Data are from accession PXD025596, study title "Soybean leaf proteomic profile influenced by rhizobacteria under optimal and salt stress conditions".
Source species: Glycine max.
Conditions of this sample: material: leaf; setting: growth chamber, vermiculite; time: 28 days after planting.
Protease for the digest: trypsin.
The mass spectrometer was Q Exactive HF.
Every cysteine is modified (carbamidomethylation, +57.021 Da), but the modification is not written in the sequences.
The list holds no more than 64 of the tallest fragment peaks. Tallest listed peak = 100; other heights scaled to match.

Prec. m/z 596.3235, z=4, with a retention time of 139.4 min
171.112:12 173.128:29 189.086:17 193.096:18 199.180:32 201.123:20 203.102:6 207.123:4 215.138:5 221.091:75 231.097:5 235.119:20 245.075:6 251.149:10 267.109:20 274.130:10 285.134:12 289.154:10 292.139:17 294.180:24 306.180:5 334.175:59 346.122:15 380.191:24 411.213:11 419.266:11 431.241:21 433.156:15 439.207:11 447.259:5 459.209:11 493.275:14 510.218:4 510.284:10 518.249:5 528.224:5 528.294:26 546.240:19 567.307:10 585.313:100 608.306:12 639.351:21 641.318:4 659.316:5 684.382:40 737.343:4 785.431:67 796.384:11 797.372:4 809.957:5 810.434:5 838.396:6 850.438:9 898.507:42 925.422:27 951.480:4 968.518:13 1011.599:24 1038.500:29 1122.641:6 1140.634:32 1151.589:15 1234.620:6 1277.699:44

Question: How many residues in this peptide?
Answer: 21 residues long.

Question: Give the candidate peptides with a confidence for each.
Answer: YGIISTEDLIHEIITVGPHFK
Certainty: 0.99

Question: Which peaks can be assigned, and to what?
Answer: 171.112 int. GI; 173.128 int. IS-CO; 189.086 int. ST; 193.096 a2; 201.123 int. IS; 203.102 int. TE-CO; 207.123 int. PH-CO; 215.138 int. IT; 221.091 b2; 231.097 int. TE; 235.119 int. PH; 245.075 int. ED; 251.149 int. IH; 267.109 int. HE; 285.134 int. HF; 292.139 int. GPH; 294.180 y2; 306.180 a3; 334.175 b3; 346.122 int. TED; 380.191 int. IHE; 419.266 a4; 431.241 y3; 433.156 int. STED; 439.207 int. GPHF; 447.259 b4; 459.209 int. TEDL; 493.275 int. LIHE; 510.284 y4-H2O; 528.294 y4; 585.313 y5; 639.351 y11^2; 684.382 y6; 785.431 y7; 809.957 y14^2; 898.507 y8; 968.518 y17^2; 1011.599 y9; 1122.641 y10-H2O; 1140.634 y10; 1277.699 y11

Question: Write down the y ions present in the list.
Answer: y2, y3, y4, y5, y6, y7, y8, y9, y10, y11, y14 and y17.